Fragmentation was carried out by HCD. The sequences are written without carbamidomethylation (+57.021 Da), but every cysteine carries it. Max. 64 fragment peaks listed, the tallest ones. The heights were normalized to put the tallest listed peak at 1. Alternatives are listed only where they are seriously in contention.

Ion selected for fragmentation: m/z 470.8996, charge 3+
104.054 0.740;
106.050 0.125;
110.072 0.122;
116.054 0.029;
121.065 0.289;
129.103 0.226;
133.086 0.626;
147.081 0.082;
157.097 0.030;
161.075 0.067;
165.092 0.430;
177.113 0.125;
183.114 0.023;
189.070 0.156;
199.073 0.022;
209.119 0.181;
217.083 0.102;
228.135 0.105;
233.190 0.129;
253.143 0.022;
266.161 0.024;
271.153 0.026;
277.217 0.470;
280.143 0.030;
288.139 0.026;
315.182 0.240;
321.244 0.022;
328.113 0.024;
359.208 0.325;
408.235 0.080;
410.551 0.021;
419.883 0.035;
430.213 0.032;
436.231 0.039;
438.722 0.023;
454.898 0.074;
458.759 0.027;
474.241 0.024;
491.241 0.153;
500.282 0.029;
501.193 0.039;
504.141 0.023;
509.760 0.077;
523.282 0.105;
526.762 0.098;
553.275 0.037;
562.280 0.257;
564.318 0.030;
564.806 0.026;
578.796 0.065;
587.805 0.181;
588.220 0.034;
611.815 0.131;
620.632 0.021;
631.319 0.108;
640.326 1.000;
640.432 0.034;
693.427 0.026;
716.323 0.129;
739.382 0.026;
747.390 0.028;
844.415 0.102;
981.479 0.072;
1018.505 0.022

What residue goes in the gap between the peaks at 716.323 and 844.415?
For a gap of 128.092, the match is lysine (K), with residue mass 128.095.

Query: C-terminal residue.
It is serine (S).

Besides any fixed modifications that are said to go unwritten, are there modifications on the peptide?
No, nothing to report.

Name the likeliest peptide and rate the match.
MGVAAHKKSHEES (99%)

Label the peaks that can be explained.
y12++ (640.326); imm. M (104.054); y10++ (562.280); int. GV-CO (129.103); b2 (189.070); y8++ (491.241); y11++ (611.815); y6 (716.323); y1 (106.050); imm. H (110.072); y12-H2O++ (631.319); int. GVA (228.135); y7 (844.415); y2-H2O (217.083); y9++ (526.762); int. AAHK (408.235); y8 (981.479); a2 (161.075); y4 (501.193); y10-H2O++ (553.275); b5 (430.213); int. GV (157.097); int. AAH (280.143); b3 (288.139); int. HK (266.161)

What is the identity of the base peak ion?
The peak at m/z 640.326 comes from y12++, that is, the last 12 residues (GVAAHKKSHEES), charge 2+.

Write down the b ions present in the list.
b2, b3 and b5.